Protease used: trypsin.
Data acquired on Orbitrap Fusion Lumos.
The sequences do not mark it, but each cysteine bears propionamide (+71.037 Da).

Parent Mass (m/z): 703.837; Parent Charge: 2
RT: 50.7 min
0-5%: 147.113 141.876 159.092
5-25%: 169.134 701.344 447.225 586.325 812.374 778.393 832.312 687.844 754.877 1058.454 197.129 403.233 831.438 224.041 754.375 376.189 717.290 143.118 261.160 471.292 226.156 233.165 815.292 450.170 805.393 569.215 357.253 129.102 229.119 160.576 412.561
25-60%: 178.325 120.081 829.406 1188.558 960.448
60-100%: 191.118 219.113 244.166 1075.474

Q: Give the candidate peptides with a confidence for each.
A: AFLDMQDDNLPK - 0.99

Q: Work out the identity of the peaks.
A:
  120.081 imm. F
  129.102 y1-H2O
  147.113 y1
  191.118 a2
  219.113 b2
  226.156 y2-H2O
  229.119 int. LD
  233.165 int. FL-CO
  244.166 y2
  261.160 int. FL
  357.253 y3
  376.189 int. FLD
  447.225 b4
  471.292 y4
  586.325 y5
  701.344 y6
  812.374 y7-NH3
  829.406 y7
  960.448 y8
  1058.454 y9-NH3
  1075.474 y9
  1188.558 y10

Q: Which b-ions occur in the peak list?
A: b2 and b4.

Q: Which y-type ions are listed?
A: y1, y2, y3, y4, y5, y6, y7, y8, y9 and y10.